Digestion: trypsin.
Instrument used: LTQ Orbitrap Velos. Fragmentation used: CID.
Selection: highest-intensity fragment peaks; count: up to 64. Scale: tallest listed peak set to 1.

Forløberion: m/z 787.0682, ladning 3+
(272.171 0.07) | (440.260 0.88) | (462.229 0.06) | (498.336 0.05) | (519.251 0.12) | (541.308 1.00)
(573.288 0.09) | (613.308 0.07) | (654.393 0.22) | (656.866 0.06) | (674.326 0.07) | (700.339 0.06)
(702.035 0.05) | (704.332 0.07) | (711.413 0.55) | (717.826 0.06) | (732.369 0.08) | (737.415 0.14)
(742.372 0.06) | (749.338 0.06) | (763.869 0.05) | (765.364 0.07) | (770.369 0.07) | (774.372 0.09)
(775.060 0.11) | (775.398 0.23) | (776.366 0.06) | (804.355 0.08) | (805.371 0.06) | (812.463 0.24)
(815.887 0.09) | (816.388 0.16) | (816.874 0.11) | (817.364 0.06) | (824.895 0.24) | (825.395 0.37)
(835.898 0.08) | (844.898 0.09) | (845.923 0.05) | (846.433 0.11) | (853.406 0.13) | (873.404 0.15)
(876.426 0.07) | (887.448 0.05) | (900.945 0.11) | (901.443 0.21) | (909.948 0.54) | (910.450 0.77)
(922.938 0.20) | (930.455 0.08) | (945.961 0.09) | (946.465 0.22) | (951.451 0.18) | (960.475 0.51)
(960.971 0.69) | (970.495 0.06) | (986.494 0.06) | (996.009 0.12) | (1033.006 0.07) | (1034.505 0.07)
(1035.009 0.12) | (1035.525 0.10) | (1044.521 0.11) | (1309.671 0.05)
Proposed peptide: EMAADNKLLGEFDLTGITPAPR (90%)
Modifications: none
Theoretical neutral mass: 2358.1889 Da
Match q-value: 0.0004
Observed mass: 2358.183 Da
Assignments: 272.17: y2 | 440.26: y4 | 541.31: y5 | 654.39: y6 | 711.41: y7 | 812.46: y8 | 873.40: b8 | 986.49: b9 | 717.83: b13++ | 774.37: b14++ | 824.90: b15++ | 853.41: b16++ | 909.95: b17++ | 960.48: b18++ | 1044.52: b20++ | 765.36: b14-H2O++ | 815.89: b15-H2O++ | 816.39: b15-NH3++ | 844.90: b16-NH3++ | 900.95: b17-H2O++ | 901.44: b17-NH3++ | 825.40: b15++ isotope | 910.45: b17++ isotope | 960.97: b18++ isotope